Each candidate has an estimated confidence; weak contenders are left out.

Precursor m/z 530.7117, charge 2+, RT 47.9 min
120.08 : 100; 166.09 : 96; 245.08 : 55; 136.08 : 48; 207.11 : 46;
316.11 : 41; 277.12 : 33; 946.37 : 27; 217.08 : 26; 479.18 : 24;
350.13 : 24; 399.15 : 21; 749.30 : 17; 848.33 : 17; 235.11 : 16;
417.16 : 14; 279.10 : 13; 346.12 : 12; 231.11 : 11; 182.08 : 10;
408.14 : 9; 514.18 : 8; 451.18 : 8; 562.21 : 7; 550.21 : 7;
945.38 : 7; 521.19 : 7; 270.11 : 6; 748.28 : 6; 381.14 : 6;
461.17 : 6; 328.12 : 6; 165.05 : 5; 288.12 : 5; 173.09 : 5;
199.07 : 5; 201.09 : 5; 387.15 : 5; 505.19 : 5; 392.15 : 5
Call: AYDEATDEF, confident
Modifications: none | Formula: C46H61N9O20 | Mass error: +5.2 ppm | Cleavages seen: 5 of 8 | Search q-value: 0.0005 | Organism: Homo sapiens | Precursor neutral mass: 1059.409 Da
Peaks accounted for: {"y1 +F": 166.09, "b2 +AY": 235.11, "b3 +D": 350.13, "b4 +E": 479.18, "b5 +A": 550.21, "y2-H2O": 277.12, "y3-H2O": 392.15, "b4-H2O": 461.17, "b7-H2O": 748.28, "a2": 207.11, "a4": 451.18, "int(AT)": 173.09, "int(TD-H2O)": 199.07, "int(EA)": 201.09, "int(TD)": 217.08, "int(DE)": 245.08, "int(ATD-H2O)": 270.11, "int(YD)": 279.10, "int(ATD)": 288.12, "int(DEA)": 316.11, "int(TDE-H2O)": 328.12, "int(TDE)": 346.12, "int(YDE)": 408.14, "int(DEAT)": 417.16, "immonium Y": 136.08}

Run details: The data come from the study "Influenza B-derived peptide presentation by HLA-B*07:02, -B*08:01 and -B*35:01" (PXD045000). Taxon: Homo sapiens. The analysis was done without digesting the sample with a protease. Which instrument? Q Exactive.